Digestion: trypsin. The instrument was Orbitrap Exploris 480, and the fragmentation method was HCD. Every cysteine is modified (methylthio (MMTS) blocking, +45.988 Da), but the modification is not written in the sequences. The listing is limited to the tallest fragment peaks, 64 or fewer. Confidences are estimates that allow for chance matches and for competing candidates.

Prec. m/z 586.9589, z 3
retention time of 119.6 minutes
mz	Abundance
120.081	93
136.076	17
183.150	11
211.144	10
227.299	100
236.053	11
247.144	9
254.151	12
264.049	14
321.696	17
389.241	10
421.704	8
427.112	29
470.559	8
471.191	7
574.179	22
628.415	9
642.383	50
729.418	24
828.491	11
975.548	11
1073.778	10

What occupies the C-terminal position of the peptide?
K = lysine.

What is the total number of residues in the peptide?
15 residues long.

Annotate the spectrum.
- y3, 389.241
- y6, 642.383
- y6++, 321.696
- y7, 729.418
- y8, 828.491
- y9, 975.548
- b2, 264.049
- b3, 427.112
- b4, 574.179
- a2, 236.053
- PL-CO internal, 183.150
- PL internal, 211.144
- FV internal, 247.144
- PGV internal, 254.151
- F immonium, 120.081
- Y immonium, 136.076

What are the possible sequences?
1) NCYFPLFVSPGVLEK (prob. 0.99)

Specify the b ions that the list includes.
b2, b3 and b4.

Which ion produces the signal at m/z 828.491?
That's y8 at m/z 828.491, in other words the last 8 residues (VSPGVLEK), charge 1+.

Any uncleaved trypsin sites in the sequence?
The peptide contains none.